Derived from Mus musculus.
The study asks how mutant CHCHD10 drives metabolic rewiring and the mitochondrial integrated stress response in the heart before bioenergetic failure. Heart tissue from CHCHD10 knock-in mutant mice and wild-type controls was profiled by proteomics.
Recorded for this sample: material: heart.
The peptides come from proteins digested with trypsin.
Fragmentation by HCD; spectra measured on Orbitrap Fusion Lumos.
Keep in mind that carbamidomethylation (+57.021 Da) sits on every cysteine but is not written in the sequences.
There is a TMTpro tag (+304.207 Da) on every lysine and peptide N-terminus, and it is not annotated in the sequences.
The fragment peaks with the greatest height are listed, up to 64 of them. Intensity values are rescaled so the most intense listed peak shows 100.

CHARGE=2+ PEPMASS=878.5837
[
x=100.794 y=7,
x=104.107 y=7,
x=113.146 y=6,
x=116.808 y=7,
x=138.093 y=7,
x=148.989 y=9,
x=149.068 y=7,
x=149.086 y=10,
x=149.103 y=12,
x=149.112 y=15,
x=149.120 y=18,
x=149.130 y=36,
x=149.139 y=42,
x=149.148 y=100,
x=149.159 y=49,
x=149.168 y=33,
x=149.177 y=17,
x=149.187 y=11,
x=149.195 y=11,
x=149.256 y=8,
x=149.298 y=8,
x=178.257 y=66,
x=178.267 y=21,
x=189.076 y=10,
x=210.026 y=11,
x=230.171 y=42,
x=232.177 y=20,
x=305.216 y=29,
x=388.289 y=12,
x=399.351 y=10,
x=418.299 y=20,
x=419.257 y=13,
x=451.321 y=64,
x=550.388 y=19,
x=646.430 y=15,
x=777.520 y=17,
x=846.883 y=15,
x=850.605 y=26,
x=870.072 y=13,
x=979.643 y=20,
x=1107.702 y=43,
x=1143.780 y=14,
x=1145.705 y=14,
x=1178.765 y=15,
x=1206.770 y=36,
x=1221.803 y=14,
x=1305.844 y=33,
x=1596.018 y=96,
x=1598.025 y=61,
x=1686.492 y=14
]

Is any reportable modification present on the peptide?
No modifications to list.

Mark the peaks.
{"tag ion": 305.216, "b1": 418.299, "y1": 451.321, "y2": 550.388, "y4": 777.520, "b2": 850.605, "p-NH3++": 870.072, "b3": 979.643, "b4": 1107.702, "b5": 1206.770, "b6": 1305.844}

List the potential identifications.
LKEQVVK [99%]